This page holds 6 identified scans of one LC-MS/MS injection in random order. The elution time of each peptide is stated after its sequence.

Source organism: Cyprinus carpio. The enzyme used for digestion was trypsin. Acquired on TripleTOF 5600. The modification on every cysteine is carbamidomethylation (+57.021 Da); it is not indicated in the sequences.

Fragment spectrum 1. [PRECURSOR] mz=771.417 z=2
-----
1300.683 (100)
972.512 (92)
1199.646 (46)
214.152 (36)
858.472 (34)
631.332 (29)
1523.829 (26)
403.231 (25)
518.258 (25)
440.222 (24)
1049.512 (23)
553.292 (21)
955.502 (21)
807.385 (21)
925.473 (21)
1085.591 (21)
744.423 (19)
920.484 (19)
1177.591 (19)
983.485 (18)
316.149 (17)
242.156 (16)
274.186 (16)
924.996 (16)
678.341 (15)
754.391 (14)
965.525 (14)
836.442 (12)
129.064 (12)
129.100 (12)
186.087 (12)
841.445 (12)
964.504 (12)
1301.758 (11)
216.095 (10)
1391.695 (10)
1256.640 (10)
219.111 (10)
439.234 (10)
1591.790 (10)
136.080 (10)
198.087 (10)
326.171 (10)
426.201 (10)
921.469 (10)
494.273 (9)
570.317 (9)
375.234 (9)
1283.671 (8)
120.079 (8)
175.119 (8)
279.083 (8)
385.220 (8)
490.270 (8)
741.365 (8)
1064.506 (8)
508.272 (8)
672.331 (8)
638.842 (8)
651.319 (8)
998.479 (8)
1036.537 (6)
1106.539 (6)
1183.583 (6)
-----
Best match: QITNINNLLDEVR
Confidence: 0.99
Interpreted peaks: 1300.683 y11, 972.512 y8, 1199.646 y10, 214.152 a2, 858.472 y7, 631.332 y5, 403.231 y3, 518.258 y4, 440.222 b4-NH3, 553.292 b5-NH3, 955.502 y8-NH3, 1085.591 y9, 744.423 y6, 274.186 y2, 841.445 y7-NH3, 439.234 b4-H2O, 326.171 b3-NH3, 570.317 b5, 1283.671 y11-NH3, 175.119 y1, 385.220 y3-H2O
Eluted at 68.0 min

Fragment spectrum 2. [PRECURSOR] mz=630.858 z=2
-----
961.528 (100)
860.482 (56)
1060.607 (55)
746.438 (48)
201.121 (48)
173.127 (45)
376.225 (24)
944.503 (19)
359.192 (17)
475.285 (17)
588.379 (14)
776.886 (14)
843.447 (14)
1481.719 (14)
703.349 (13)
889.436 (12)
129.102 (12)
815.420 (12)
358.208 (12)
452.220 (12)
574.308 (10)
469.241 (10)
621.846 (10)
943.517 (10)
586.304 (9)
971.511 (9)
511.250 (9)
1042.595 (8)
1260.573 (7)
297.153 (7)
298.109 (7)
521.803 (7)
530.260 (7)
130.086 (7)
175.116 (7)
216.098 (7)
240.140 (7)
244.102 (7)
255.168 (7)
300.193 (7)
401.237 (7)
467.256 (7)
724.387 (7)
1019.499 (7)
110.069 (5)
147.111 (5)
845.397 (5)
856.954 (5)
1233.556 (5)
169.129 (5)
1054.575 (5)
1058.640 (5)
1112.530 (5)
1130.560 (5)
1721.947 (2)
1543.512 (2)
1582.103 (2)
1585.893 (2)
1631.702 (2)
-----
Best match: SLVTNGTLVQTK
Confidence: 0.99
Interpreted peaks: 961.528 y9, 860.482 y8, 1060.607 y10, 746.438 y7, 201.121 b2, 173.127 a2, 376.225 y3, 944.503 y9-NH3, 359.192 y3-NH3, 475.285 y4, 588.379 y5, 843.447 y8-NH3, 129.102 y1-H2O, 358.208 y3-H2O, 621.846 precursor-H2O++, 943.517 y9-H2O, 1042.595 y10-H2O, 521.803 y10-H2O++, 130.086 y1-NH3, 216.098 int. TN, 300.193 b3, 401.237 b4, 147.111 y1
Eluted at 28.3 min

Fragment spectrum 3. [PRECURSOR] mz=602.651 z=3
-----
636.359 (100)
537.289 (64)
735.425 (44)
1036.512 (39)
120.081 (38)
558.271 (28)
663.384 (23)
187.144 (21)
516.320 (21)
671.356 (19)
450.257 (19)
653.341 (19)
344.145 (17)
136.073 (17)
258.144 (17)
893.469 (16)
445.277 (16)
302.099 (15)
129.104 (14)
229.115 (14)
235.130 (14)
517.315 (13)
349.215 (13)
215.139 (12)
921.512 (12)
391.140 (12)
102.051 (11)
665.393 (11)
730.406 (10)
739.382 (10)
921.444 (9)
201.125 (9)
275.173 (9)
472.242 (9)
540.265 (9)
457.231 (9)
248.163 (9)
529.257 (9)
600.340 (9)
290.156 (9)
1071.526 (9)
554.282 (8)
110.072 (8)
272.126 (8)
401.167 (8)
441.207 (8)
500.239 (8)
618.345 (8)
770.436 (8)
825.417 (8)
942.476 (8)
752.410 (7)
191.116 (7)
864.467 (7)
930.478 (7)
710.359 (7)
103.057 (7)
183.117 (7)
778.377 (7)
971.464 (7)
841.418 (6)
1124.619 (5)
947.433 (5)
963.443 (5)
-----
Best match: TIVEDIVDGEVVSTTTK
Confidence: 0.99
Interpreted peaks: 636.359 y6, 537.289 y5, 735.425 y7, 1036.512 y10, 558.271 b5, 187.144 a2, 671.356 b6, 450.257 y4, 653.341 b6-H2O, 344.145 int. VED, 302.099 int. DGE, 129.104 y1-H2O, 349.215 y3, 215.139 b2, 540.265 b5-H2O, 457.231 int. IVED, 248.163 y2, 1071.526 b10, 272.126 int. VDG, 401.167 int. VDGE, 618.345 y6-H2O, 770.436 b7, 942.476 b9, 752.410 b7-H2O, 864.467 y8
Eluted at 68.5 min

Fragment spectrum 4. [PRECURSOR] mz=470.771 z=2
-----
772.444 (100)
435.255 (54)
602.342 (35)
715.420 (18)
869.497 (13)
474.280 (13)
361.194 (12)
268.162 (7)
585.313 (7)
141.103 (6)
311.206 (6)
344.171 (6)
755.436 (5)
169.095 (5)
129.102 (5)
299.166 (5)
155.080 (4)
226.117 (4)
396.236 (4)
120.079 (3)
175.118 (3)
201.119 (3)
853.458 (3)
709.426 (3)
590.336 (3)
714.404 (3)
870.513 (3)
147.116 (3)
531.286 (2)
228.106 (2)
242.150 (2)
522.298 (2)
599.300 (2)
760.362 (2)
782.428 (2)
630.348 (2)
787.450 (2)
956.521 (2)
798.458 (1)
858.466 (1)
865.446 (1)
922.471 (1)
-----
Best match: APGLQIWR
Confidence: 0.99
Interpreted peaks: 772.444 y6, 435.255 y7++, 602.342 y4, 715.420 y5, 869.497 y7, 474.280 y3, 361.194 y2, 268.162 int. PGL, 585.313 y4-NH3, 141.103 a2, 344.171 y2-NH3, 169.095 b2, 155.080 int. PG, 226.117 b3, 175.118 y1, 242.150 int. LQ
Eluted at 42.4 min

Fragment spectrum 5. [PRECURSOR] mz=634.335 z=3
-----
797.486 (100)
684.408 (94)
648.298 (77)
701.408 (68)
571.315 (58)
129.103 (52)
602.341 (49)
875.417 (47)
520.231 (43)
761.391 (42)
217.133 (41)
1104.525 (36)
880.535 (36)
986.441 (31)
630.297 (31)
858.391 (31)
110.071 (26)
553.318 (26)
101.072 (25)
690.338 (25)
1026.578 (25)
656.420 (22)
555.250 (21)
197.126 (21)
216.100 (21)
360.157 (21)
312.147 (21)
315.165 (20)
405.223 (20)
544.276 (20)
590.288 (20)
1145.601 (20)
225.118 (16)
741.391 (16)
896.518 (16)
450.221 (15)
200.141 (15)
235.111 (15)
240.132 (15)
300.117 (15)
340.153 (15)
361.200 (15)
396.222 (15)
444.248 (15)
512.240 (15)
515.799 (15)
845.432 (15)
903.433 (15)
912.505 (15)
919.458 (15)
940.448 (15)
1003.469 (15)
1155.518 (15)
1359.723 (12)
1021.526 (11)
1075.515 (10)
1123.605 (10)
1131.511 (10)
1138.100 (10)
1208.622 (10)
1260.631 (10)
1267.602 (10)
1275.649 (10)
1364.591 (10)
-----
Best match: AREITLLTQNLQDETR
Confidence: 0.90
Interpreted peaks: 797.486 b7, 684.408 b6, 648.298 y5, 571.315 b5, 875.417 y7, 520.231 y4, 761.391 y6, 1104.525 y9, 880.535 b8-H2O, 986.441 y8-NH3, 858.391 y7-NH3, 553.318 b5-H2O, 1026.578 b9, 1003.469 y8, 1123.605 b10-NH3
Eluted at 48.2 min

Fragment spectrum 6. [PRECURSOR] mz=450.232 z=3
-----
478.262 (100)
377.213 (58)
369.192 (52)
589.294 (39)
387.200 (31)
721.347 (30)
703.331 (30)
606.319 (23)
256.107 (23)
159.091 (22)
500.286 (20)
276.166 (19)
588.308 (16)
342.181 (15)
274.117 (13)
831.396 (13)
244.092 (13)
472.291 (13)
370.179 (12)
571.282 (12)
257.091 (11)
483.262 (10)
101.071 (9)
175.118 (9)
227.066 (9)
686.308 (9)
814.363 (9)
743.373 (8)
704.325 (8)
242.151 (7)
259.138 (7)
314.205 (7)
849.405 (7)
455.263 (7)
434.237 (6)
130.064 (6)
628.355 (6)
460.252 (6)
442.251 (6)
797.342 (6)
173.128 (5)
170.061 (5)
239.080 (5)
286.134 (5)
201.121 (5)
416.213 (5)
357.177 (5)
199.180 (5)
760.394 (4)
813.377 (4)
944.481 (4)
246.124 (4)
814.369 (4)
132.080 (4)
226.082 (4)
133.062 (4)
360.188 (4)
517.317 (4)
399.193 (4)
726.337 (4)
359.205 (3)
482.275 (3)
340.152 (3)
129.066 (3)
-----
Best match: WSLLQDQTTTR
Confidence: 0.99
Interpreted peaks: 478.262 y4, 377.213 y3, 369.192 b3-H2O, 589.294 y5-NH3, 387.200 b3, 721.347 y6, 703.331 y6-H2O, 606.319 y5, 256.107 b2-H2O, 159.091 W immonium, 500.286 b4, 276.166 y2, 588.308 y5-H2O, 274.117 b2, 831.396 y7-H2O, 244.092 int. QD, 472.291 a4, 101.071 Q immonium, 175.118 y1, 743.373 b6, 704.325 y6-NH3, 242.151 int. LQ, 259.138 y2-NH3, 314.205 int. SLL, 849.405 y7, 460.252 y4-H2O, 173.128 int. SL-CO, 201.121 int. SL, 357.177 int. LQD, 944.481 y8-H2O, 246.124 a2, 360.188 y3-NH3, 359.205 a3, 482.275 b4-H2O
Eluted at 42.6 min